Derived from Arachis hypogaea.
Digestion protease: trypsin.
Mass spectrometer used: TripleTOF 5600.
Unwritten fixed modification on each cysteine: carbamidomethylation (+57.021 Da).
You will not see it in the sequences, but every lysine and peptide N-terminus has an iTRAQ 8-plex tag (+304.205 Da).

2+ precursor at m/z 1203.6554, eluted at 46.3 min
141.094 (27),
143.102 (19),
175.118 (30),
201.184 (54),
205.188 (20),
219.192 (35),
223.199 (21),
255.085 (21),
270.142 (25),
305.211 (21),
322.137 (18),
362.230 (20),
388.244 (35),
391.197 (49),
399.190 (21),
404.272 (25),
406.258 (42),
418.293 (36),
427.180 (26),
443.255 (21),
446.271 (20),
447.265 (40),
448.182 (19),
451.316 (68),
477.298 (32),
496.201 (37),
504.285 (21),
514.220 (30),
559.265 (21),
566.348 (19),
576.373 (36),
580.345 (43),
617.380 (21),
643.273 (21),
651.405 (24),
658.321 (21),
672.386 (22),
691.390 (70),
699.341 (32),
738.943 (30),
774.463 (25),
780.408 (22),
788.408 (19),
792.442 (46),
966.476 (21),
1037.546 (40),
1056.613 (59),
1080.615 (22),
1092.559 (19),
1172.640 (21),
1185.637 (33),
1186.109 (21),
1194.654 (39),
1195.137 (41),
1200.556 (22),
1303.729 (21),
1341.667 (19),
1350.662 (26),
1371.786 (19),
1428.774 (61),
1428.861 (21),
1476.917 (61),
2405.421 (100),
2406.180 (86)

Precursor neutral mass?
By the relation M = (m/z − 1.00728) × 2, M is 2405.296 Da.

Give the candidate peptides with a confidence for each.
TAVDTWGTVDVLVNNAGITR, probability 99%

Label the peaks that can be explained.
175.12: y1
446.27: y4
1056.61: y10
1371.79: y13
1428.77: y14
406.26: b1
477.30: b2
576.37: b3
691.39: b4
792.44: b5
1350.66: b10
1194.65: precursor-H2O++
1195.14: precursor-NH3++
305.21: tag ion

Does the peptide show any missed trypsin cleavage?
No missed cleavages.